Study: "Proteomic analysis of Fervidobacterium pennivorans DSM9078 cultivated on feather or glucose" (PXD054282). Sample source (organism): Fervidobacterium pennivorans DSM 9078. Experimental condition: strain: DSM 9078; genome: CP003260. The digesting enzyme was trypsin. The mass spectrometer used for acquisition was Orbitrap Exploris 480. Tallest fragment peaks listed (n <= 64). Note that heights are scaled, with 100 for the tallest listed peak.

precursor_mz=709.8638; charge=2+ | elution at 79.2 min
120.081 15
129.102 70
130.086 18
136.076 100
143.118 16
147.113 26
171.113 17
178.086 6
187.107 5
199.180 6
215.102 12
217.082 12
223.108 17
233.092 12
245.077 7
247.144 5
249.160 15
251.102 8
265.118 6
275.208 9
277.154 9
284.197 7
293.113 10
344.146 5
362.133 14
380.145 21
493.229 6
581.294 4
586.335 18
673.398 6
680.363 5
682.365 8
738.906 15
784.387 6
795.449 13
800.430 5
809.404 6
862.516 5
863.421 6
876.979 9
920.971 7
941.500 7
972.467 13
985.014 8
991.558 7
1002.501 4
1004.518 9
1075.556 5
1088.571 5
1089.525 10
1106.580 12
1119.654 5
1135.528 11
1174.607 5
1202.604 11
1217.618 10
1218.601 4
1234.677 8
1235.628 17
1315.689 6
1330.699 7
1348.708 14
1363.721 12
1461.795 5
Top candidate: AVIYYEVTDAFK [99%]
Formula: C68H99N13O20; Calculated monoisotopic mass: 1417.7129 Da; Precursor error: +0.1 ppm; Cleavages seen: 7 of 11; Source protein: Membrane protease subunit, stomatin/prohibitin (Ferpe_0943, H9UC10); Position in protein: 84-95; Protein's organism: Fervidobacterium pennivorans; Termini: one end was not made by the enzyme
Assignments: 136.076 immonium Y; 129.102 y1-H2O; 147.113 y1; 130.086 y1-NH3; 171.113 b2; 143.118 a2; 120.081 immonium F; 972.467 y8; 1135.528 y9; 277.154 y2-NH3; 284.197 b3; 809.404 y7; 493.229 internal-YEVT; 680.363 y6; 581.294 y5